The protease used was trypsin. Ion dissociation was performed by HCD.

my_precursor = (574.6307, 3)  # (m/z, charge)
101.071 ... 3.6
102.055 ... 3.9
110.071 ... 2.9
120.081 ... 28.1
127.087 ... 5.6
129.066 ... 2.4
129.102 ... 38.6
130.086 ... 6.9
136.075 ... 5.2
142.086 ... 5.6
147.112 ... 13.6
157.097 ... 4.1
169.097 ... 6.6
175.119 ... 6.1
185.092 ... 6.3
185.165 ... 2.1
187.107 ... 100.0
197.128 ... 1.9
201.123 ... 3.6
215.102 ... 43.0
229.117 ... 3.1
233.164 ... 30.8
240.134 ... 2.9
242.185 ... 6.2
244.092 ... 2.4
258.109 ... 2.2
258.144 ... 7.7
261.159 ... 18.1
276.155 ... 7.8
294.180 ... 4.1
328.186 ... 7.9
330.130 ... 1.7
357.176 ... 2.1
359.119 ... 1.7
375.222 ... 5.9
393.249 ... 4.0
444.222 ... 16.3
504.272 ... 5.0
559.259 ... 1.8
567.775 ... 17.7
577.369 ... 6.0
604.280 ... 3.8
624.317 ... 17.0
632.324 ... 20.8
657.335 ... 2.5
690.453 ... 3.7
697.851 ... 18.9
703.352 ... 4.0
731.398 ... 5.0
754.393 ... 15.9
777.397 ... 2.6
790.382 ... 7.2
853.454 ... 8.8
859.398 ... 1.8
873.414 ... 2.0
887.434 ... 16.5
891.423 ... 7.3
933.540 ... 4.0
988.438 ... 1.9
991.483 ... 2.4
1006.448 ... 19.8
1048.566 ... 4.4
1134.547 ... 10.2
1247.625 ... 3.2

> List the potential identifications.
DVLFLKDC[+57.0215]VGAEVEK - 99%

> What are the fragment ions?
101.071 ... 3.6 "int(GA-CO)"
102.055 ... 3.9 "imm. E"
110.071 ... 2.9 "none"
120.081 ... 28.1 "imm. F"
127.087 ... 5.6 "none"
129.066 ... 2.4 "int(GA)"
129.102 ... 38.6 "y(1)-H2O"
130.086 ... 6.9 "y(1)-NH3"
136.075 ... 5.2 "none"
142.086 ... 5.6 "none"
147.112 ... 13.6 "y(1)"
157.097 ... 4.1 "int(VG)"
169.097 ... 6.6 "none"
175.119 ... 6.1 "none"
185.092 ... 6.3 "none"
185.165 ... 2.1 "none"
187.107 ... 100.0 "a(2)"
197.128 ... 1.9 "none"
201.123 ... 3.6 "int(EV-CO)"
215.102 ... 43.0 "b(2)"
229.117 ... 3.1 "int(EV)"
233.164 ... 30.8 "int(LF-CO)"
240.134 ... 2.9 "none"
242.185 ... 6.2 "int(LK)"
244.092 ... 2.4 "none"
258.109 ... 2.2 "int(GAE)"
258.144 ... 7.7 "y(2)-H2O"
261.159 ... 18.1 "int(LF)"
276.155 ... 7.8 "y(2)"
294.180 ... 4.1 "none"
328.186 ... 7.9 "b(3)"
330.130 ... 1.7 "none"
357.176 ... 2.1 "int(VGAE)"
359.119 ... 1.7 "none"
375.222 ... 5.9 "y(3)"
393.249 ... 4.0 "none"
444.222 ... 16.3 "none"
504.272 ... 5.0 "none"
559.259 ... 1.8 "y(10)-NH3++"
567.775 ... 17.7 "y(10)++"
577.369 ... 6.0 "none"
604.280 ... 3.8 "none"
624.317 ... 17.0 "y(11)++"
632.324 ... 20.8 "y(6)"
657.335 ... 2.5 "none"
690.453 ... 3.7 "none"
697.851 ... 18.9 "y(12)++"
703.352 ... 4.0 "none"
731.398 ... 5.0 "y(7)"
754.393 ... 15.9 "y(13)++"
777.397 ... 2.6 "none"
790.382 ... 7.2 "none"
853.454 ... 8.8 "none"
859.398 ... 1.8 "none"
873.414 ... 2.0 "y(8)-H2O"
887.434 ... 16.5 "none"
891.423 ... 7.3 "y(8)"
933.540 ... 4.0 "none"
988.438 ... 1.9 "y(9)-H2O"
991.483 ... 2.4 "b(8)"
1006.448 ... 19.8 "y(9)"
1048.566 ... 4.4 "none"
1134.547 ... 10.2 "y(10)"
1247.625 ... 3.2 "y(11)"

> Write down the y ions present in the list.
y1, y2, y3, y6, y7, y8, y9, y10, y11, y12 and y13.

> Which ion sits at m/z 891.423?
At m/z 891.423 the ion is y(8), which denotes the last 8 residues (CVGAEVEK), charge 1+.